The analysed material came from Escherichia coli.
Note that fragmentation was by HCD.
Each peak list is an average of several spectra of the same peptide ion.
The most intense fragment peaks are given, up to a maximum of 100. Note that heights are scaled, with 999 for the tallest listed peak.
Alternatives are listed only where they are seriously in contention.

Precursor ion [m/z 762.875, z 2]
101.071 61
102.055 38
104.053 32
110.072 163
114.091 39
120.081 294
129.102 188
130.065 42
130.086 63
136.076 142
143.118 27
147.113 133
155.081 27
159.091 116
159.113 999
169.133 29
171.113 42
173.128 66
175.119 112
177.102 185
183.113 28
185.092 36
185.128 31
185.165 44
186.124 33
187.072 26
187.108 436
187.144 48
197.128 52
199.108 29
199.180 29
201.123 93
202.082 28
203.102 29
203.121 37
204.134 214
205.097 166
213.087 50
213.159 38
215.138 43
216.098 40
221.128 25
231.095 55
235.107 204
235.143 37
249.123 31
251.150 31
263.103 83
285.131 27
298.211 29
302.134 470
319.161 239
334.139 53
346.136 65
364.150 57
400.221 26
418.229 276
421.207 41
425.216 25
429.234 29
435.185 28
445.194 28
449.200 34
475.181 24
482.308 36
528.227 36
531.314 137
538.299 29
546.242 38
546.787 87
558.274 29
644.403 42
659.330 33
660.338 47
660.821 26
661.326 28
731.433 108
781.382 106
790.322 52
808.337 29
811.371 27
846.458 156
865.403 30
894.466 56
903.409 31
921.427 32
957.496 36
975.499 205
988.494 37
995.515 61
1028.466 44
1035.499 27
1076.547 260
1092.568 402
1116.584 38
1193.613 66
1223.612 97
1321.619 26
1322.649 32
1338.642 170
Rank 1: SVDFTEDSLIVN[+0.9840]GK
P(correct): 0.99
PTMs: deamidation on N12
Explained intensity: 64%
Cleavages seen: 12 of 13
Assignments: y1 147.113; y2 204.134; y3 319.161; y4 418.229; y5 531.314; y6 644.403; y7 731.433; y8 846.458; y9 975.499; y10 1076.547; y11 1223.612; y12 1338.642; b2 187.108; b3 302.134; b4 449.200; b12 1321.619; y1-H2O 129.102; y1-NH3 130.086; y2-H2O 186.124; y4-H2O 400.221; y9-H2O 957.496; y12-H2O^2+ 660.821; a2 159.113; a4 421.207; int(SL-CO) 173.128; int(SL-H2O) 183.113; int(IV-CO) 185.165; int(SL) 201.123; int(TE-CO) 203.102; int(TE-H2O) 213.087; int(IV) 213.159; int(FT-CO) 221.128; int(TE) 231.095; int(DF-CO) 235.107; int(FT) 249.123; int(DF) 263.103; int(DFT-H2O) 346.136; int(DFT) 364.150; int(DSLI) 429.234; int(EDSL) 445.194; E immonium 102.055; F immonium 120.081; y12-H2O^2+ 13C 661.326